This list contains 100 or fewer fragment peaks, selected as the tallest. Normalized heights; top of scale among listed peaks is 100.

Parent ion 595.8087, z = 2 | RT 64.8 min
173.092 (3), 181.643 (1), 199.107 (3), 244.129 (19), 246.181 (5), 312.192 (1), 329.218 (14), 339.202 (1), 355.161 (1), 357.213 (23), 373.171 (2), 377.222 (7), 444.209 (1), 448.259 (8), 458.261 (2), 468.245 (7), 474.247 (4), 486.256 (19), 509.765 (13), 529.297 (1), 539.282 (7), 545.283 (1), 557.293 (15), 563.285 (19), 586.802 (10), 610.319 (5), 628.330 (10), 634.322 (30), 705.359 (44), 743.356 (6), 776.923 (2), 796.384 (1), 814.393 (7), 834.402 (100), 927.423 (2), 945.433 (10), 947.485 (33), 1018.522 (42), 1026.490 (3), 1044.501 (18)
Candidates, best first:
  TAAIEAADAMVK (confidence 99%)
Mods: none | Formula: C50H87N13O18S | Theoretical neutral mass: 1189.6013 Da | Mass error: +1.3 ppm | Matched intensity: 98% | Backbone bonds with an ion: 11 of 11 | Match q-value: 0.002
Ion assignments: b2 (173.092), b3 (244.129), y2 (246.181), a4 (329.218), b4-H2O (339.202), b4 (357.213), y3 (377.222), y4 (448.259), a5 (458.261), b5-H2O (468.245), y9^2 (474.247), b5 (486.256), y10^2 (509.765), a6 (529.297), b6-H2O (539.282), y11^2 (545.283), b6 (557.293), y5 (563.285), prec-H2O^2 (586.802), b7-H2O (610.319), b7 (628.330), y6 (634.322), y7 (705.359), b8 (743.356), b9-H2O (796.384), b9 (814.393), y8 (834.402), b10-H2O (927.423), b10 (945.433), y9 (947.485), y10 (1018.522), b11-H2O (1026.490), b11 (1044.501)

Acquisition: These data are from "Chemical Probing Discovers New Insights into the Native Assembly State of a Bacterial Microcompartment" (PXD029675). The analysed material came from Salmonella enterica subsp. enterica serovar Typhimurium str. LT2. Protein cleavage by trypsin. Measured on Orbitrap Fusion Lumos (CID).